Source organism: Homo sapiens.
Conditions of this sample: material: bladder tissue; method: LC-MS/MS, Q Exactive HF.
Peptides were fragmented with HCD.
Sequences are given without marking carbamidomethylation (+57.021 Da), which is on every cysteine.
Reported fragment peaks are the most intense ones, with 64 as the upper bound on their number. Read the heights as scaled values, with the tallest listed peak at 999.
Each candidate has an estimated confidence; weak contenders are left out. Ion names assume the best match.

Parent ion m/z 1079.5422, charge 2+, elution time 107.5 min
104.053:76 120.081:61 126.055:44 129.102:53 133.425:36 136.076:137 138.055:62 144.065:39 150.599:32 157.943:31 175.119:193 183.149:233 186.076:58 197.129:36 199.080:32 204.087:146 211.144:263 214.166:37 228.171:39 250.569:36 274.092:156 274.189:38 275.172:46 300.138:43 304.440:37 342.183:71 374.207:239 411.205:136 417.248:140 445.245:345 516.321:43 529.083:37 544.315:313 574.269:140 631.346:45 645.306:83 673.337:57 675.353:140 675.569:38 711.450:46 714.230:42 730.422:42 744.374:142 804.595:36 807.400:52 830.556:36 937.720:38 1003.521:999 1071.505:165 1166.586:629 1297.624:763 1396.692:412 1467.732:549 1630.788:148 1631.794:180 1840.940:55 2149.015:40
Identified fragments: y(1)+ = 175.119; y(3)+ = 417.248; y(6)+ = 807.400; y(8)+ = 1003.521; y(9)+ = 1166.586; y(10)+ = 1297.624; y(11)+ = 1396.692; y(12)+ = 1467.732; y(13)+ = 1630.788; y(15)+ = 1840.940; b(3)-H2O+ = 300.138; b(6)-H2O+ = 673.337; b(7)-H2O+ = 744.374; int. PL-CO = 183.149; int. PV = 197.129; int. PL = 211.144; int. MPL = 342.183; int. PLY = 374.207; int. PLYA = 445.245; int. PLYAV = 544.315; int. PLYAVM = 675.353; imm. M = 104.053; imm. F = 120.081; imm. Y = 136.076; y(13)+ isotope = 1631.794
Possible peptides:
1. VSMPLYAVMYPVFNELER | 0.99
PTMs: none; Formula: C100H152N22O27S2; Monoisotopic mass: 2157.0639 Da; From protein: Programmed cell death protein 10 (PDCD10, Q9BUL8); Residues whose order the peaks leave open: V1-M3, P4-L5, P11-V12, F13-E15, L16-E17